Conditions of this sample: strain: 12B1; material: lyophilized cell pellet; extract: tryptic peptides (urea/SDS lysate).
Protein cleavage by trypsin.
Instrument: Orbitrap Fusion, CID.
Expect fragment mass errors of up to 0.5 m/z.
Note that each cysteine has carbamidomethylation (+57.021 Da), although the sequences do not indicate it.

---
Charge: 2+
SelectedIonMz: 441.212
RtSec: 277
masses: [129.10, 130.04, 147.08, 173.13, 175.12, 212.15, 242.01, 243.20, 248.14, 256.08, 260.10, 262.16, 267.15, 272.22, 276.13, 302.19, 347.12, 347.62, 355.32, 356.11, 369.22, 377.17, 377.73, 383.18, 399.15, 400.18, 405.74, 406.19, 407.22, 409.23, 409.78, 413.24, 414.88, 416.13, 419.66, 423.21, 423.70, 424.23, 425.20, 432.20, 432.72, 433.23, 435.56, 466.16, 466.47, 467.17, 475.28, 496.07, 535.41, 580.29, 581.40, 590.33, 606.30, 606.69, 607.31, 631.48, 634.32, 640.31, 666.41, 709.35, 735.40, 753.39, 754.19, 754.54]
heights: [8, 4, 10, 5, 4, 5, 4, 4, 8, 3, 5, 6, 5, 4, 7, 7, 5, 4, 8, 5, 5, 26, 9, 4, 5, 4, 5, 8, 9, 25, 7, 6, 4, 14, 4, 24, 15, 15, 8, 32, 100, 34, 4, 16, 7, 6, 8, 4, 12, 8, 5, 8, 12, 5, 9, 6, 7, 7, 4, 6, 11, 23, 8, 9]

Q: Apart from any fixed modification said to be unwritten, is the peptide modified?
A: Reportable modification: yes; oxidation on M3 and oxidation on M6.

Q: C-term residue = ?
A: K (lysine).

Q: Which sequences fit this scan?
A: AGM(ox)AQM(ox)LK (near certain)

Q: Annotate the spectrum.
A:
129.10 b2
147.08 y1
248.14 a3
260.10 y2
276.13 b3
347.12 b4
377.17 y6 2+
407.22 y3
432.20 prec-H2O 2+
475.28 b5
535.41 y4
606.30 y5
735.40 b7
753.39 y6

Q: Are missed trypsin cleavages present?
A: No, none.

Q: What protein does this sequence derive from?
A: pyridoxal 5'-phosphate synthase (glutamine hydrolyzing) (AB1Y20_006177, A0AB34J3T8), residues 29 to 36.

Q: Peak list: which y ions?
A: y1, y2, y3, y4, y5 and y6.